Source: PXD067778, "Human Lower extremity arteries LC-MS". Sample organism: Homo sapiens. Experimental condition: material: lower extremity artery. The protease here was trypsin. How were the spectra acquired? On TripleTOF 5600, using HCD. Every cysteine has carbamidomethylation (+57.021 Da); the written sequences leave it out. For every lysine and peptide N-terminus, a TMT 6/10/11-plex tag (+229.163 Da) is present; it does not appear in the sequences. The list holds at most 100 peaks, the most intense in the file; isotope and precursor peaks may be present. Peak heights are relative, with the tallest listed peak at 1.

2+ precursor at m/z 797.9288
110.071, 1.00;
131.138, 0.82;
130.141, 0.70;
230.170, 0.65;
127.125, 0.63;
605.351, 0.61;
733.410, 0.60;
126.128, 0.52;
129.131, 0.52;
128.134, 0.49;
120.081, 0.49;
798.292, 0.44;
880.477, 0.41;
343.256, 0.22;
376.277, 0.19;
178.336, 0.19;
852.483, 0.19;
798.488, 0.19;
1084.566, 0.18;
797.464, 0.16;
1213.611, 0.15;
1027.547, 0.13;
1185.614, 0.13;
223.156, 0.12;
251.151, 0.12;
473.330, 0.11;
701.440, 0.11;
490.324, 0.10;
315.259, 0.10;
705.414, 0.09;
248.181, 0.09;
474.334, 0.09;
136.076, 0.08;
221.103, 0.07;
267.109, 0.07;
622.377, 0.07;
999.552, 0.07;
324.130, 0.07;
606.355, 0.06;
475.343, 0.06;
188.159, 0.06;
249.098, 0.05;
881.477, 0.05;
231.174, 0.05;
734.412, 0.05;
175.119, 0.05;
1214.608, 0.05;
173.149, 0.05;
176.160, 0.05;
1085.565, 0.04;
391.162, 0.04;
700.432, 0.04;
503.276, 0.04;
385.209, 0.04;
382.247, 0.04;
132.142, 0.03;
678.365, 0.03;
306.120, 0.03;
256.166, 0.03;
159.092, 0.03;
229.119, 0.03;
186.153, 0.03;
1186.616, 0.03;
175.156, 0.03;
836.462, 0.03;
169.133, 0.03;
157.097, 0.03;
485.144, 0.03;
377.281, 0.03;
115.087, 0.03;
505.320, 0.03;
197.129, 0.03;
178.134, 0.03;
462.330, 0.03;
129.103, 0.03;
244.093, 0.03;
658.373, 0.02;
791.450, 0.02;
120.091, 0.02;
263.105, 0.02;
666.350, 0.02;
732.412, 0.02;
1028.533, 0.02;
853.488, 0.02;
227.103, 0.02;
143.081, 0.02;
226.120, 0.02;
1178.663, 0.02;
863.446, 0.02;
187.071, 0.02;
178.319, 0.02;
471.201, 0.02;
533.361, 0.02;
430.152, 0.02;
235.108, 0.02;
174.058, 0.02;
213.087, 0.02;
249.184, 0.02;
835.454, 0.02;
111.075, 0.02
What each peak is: 382.25 y3, 343.26 b1, 490.32 b2, 605.35 b3, 733.41 b4, 880.48 b5, 1027.55 b6, 1084.57 b7, 1213.61 b8, 863.45 b5-NH3, 315.26 a1, 462.33 a2, 705.41 a4, 852.48 a5, 999.55 a6, 1185.61 a8, 187.07 int. GE, 223.16 int. HL-CO, 235.11 int. FD-CO, 244.09 int. DQ, 249.10 int. EH-H2O, 251.15 int. HL, 263.11 int. FD, 267.11 int. EH, 306.12 int. GEH-H2O, 324.13 int. GEH, 391.16 int. FDQ, 471.20 int. FGEH, 110.07 H immonium, 120.08 F immonium, 230.17 whole tag, 126.13 reporter, 127.13 reporter, 128.13 reporter, 129.13 reporter, 130.14 reporter, 131.14 reporter, 111.08 H immonium isotope, 132.14 reporter isotope, 231.17 whole tag isotope, 606.36 b3 isotope, 734.41 b4 isotope, 853.49 a5 isotope, 881.48 b5 isotope, 1085.57 b7 isotope, 1186.62 a8 isotope, 1214.61 b8 isotope
Hits:
  LFDQFFGEHLL, 99%
Modifications: only the fixed ones
Elemental formula: C75[13C]4H112N15[15N]O19
Theoretical neutral mass: 1593.8394 Da
Precursor mass error: +2.3 ppm
Cleavages seen: 8 of 10
Taxon: Homo sapiens
Measured neutral mass: 1593.843 Da
Termini: one end was not made by the enzyme